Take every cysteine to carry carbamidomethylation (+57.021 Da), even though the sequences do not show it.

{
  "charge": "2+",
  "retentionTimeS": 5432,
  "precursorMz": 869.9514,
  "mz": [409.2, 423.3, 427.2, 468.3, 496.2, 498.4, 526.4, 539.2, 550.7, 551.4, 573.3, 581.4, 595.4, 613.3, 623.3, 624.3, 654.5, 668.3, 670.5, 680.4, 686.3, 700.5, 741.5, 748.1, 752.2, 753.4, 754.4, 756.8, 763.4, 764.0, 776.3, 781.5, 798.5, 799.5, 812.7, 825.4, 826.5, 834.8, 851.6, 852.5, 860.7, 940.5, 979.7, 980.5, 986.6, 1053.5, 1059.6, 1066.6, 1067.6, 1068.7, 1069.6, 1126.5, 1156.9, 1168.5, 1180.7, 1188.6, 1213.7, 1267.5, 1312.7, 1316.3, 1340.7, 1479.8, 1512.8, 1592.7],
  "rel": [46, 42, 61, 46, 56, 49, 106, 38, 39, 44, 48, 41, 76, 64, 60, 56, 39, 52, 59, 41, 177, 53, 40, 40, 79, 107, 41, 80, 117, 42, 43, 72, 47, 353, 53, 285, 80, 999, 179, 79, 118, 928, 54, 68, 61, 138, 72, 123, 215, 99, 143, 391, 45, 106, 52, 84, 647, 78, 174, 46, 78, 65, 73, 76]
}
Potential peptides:
  IIAEVSGEPYEQYIK | 0.99
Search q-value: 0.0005 | Source protein: Putative penicillin-binding protein PbpX (pbpX, O31773) | Residues: 228-242 | Protein's organism: Bacillus subtilis | Cleavage: one end was not made by the enzyme | Order taken from the database: A3-E4, P9-Y10
Identified fragments:
409.2  b4-H2O
423.3  y3
427.2  b4
498.4  a5
526.4  b5
551.4  y4
595.4  b6-H2O
613.3  b6
670.5  b7
680.4  y5
756.8  y13++
781.5  b8-H2O
799.5  b8
825.4  y6-H2O
826.5  y6-H2O 13C
860.7  parent-H2O++
940.5  y7
1059.6  b10
1069.6  y8
1126.5  y9
1188.6  b11
1213.7  y10
1312.7  y11
1479.8  b13
1512.8  y13
1592.7  b14

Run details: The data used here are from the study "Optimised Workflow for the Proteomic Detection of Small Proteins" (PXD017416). Sample organism: Bacillus subtilis subsp. subtilis str. 168. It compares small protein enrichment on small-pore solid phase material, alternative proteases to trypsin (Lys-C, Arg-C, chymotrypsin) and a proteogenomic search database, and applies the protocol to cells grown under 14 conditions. Recorded for this sample: strain: 168 trp+; material: cells; extract: trypsin digest; method: LTQ Orbitrap Elite, CID. Protein cleavage by trypsin. Acquired with CID fragmentation. MS2 resolution: low (0.5 m/z tolerance).